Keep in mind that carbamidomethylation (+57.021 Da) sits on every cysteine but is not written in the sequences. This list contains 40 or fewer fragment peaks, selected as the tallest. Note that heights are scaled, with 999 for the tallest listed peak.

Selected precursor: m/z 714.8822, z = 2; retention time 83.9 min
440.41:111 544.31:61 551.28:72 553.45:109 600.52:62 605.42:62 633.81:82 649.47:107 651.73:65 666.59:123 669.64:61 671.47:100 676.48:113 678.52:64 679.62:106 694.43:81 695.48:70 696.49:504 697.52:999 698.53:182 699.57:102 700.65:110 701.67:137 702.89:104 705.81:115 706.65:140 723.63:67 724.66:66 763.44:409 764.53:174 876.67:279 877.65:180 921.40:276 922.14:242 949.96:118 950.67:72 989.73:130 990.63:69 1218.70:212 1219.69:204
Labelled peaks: [(605.42, "y5"), (676.48, "y6"), (763.44, "y7"), (876.67, "y8"), (989.73, "y9"), (1218.70, "y11"), (440.41, "b4"), (553.45, "b5"), (666.59, "b6"), (649.47, "b6-NH3"), (764.53, "y7 iso1"), (877.65, "y8 iso1"), (990.63, "y9 iso1"), (1219.69, "y11 iso1")]
Peptide matches:
#1 PLNDLLSATELDK, 0.99
Elemental formula: C62H105N15O23
Cleavages seen: 6 of 12
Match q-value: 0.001
Protein match: Cytoplasmic dynein 1 heavy chain 1 (Dync1h1, Q9JHU4)
Protein positions: 338-350
Taxon: Mus musculus
Measured neutral mass: 1427.750 Da

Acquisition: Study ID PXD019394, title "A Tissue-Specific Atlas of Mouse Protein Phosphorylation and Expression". Derived from Mus musculus. Sample details: run type: fraction series; material: brain; extract: whole proteome, in-gel tryptic digest; fraction: 1. Proteins were cut into peptides with trypsin. Acquired on LTQ Orbitrap with CID. MS2 resolution: low (0.5 m/z tolerance).